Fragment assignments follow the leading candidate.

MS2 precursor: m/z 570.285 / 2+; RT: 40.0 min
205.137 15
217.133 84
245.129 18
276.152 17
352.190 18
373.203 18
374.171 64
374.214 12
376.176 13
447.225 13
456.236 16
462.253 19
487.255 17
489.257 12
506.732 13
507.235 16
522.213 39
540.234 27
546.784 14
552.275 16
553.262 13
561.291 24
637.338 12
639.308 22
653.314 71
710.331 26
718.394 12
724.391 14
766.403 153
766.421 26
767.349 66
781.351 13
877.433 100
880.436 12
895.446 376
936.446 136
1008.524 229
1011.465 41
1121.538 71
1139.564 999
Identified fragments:
540.234	y5
653.314	y6
766.403	y7
895.446	y8
1008.524	y9
245.129	b2
374.171	b3
487.255	b4
936.446	b8
877.433	y8-H2O
217.133	a2
1139.564	prec
Suggested sequence: MIELLQADGK with a sodium ion in place of a proton (+21.982 Da) (unlocalised)
Reliability: probable
Precursor neutral mass: 1138.555 Da

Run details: The proteins had been digested by trypsin.